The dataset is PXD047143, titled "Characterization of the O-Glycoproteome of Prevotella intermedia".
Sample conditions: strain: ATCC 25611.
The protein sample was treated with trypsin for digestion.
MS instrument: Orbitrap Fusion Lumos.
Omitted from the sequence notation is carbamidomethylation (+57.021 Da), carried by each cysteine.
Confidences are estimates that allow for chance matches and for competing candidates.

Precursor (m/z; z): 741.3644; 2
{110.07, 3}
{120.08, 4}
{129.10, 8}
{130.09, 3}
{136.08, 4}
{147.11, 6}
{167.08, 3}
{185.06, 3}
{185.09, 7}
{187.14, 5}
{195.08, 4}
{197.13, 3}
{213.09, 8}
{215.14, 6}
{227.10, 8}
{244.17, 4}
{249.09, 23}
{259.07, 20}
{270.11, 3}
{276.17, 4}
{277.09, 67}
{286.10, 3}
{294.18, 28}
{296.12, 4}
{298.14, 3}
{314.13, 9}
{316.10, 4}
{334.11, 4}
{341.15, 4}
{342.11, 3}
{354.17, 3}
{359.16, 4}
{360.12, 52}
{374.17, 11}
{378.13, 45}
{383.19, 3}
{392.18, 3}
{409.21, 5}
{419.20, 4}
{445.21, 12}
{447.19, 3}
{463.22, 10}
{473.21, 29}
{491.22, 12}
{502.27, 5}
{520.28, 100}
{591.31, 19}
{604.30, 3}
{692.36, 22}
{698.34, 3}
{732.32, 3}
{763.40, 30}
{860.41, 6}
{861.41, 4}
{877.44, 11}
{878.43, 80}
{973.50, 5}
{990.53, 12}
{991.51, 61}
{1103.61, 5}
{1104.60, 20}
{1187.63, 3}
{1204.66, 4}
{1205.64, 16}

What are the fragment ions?
147.11: y1 +K | 294.18: y2 +F | 520.28: y4 +PE | 591.31: y5 +A | 692.36: y6 +T | 763.40: y7 +A | 878.43: y8 +N[+0.9840] | 991.51: y9 +I | 1104.60: y10 +I | 1205.64: y11 +T | 277.09: b2 +M[+15.9949]E | 378.13: b3 +T | 491.22: b4 +I | 604.30: b5 +I | 129.10: y1-18 | 130.09: y1-17 | 276.17: y2-18 | 502.27: y4-18 | 860.41: y8-18 | 861.41: y8-17 | 973.50: y9-18 | 1187.63: y11-18 | 213.09: b2-64 | 259.07: b2-18 | 314.13: b3-64 | 360.12: b3-18 | 473.21: b4-18 | 249.09: a2 | 463.22: a4 | 187.14: internal TI-28 | 197.13: internal TI-18 | 215.14: internal TI | 227.10: internal PE | 298.14: internal APE | 359.16: internal N[+0.9840]ATA | 374.17: internal PEF | 445.21: internal APEF | 120.08: immonium F

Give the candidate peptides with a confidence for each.
M[+15.9949]ETIIN[+0.9840]ATAPEFK [99%]